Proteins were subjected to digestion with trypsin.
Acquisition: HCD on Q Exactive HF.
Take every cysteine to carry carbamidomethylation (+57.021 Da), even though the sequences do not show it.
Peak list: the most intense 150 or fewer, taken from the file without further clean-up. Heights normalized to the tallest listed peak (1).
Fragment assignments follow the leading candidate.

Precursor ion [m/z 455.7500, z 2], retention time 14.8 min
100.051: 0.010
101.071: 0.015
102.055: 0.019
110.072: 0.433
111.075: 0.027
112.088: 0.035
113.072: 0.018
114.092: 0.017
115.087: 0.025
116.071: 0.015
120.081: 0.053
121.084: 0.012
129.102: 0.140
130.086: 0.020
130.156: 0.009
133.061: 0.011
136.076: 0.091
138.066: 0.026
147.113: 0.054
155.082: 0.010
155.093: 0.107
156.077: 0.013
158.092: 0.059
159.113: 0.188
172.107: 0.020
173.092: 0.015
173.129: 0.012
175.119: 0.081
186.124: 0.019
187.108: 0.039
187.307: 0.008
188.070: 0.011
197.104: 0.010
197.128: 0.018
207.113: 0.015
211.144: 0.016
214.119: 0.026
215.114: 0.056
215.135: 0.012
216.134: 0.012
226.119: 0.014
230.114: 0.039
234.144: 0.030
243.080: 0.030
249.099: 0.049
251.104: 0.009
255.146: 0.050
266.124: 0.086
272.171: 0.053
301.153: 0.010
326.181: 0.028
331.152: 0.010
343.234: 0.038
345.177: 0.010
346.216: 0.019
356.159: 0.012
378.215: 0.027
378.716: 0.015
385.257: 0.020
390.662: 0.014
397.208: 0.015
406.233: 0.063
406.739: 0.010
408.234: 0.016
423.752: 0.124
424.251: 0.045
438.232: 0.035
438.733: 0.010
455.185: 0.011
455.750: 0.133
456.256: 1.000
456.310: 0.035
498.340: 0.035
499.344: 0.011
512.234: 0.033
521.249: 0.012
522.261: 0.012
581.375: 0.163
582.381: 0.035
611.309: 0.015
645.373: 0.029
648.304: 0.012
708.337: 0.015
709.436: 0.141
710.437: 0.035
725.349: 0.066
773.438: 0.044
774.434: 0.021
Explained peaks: 175.119 -> y(1) +R; 272.171 -> y(2) +P; 385.257 -> y(3) +L; 498.340 -> y(4) +I; 645.373 -> y(5) +M[Oxidation]; 773.438 -> y(6) +Q; 266.124 -> b(2) +HQ; 158.092 -> y(1)-17; 255.146 -> y(2)-17; 581.375 -> y(5)-64; 709.436 -> y(6)-64; 249.099 -> b(2)-17; 423.752 -> parent-64(2+); 455.750 -> parent(2+); 101.071 -> imm(Q); 110.072 -> imm(H); 112.088 -> imm(R-17); 111.075 -> imm(H) M+1; 424.251 -> parent-64(2+) M+1; 499.344 -> y(4) M+1; 582.381 -> y(5)-64 M+1; 710.437 -> y(6)-64 M+1; 774.434 -> y(6) M+1
Peptide: HQM[Oxidation]ILPR
P(correct): 99%
Molecular formula: C39H67N13O10S
Calculated monoisotopic mass: 909.4855 Da
Mass error: -0.0 ppm
Intensity explained: 38%
Backbone bonds with an ion: 6 of 6
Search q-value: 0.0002
Observed mass: 909.485 Da
Specificity: one end was not made by the enzyme